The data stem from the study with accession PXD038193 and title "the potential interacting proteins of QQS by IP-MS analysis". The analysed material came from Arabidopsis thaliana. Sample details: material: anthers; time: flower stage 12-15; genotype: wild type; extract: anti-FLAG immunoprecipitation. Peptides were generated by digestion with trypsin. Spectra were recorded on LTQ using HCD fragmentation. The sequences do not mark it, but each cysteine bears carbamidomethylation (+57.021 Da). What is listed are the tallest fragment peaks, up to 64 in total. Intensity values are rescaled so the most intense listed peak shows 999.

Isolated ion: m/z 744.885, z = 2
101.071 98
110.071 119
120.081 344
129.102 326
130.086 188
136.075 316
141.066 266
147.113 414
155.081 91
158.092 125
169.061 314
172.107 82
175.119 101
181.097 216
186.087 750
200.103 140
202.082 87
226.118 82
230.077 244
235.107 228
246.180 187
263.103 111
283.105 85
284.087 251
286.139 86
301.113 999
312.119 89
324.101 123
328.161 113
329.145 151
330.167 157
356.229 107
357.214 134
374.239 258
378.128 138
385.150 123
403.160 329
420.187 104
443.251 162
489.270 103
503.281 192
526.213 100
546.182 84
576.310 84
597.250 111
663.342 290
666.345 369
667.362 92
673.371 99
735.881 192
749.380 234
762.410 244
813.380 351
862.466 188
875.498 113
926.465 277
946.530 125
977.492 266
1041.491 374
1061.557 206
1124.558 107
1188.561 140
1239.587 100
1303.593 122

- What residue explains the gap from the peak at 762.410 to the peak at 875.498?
  Gap: 113.088 | Match: leucine or isoleucine (L/I) | Residue mass: 113.084

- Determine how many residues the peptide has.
  It contains 15 residues.

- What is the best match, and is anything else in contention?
  QAEVDALVSSGGSIR (0.99)

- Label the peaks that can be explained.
  101.071	a1
158.092	y1-17
172.107	a2
175.119	y1
200.103	b2
312.119	b3-17
329.145	b3
526.213	b5-17
576.310	y6
597.250	b6-17
663.342	y7
735.881	p-18(2+)
762.410	y8
875.498	y9
946.530	y10
1061.557	y11
Probably co-isolated: ANDFDLM[+15.9949]YEQVK [z=2] - y1 147.113, b2 186.087, y2 246.180, b3 301.113, y3 374.239, y4 503.281, y5 666.345, y6 813.380, y7 926.465, y8 1041.491, y9 1188.561, y10 1303.593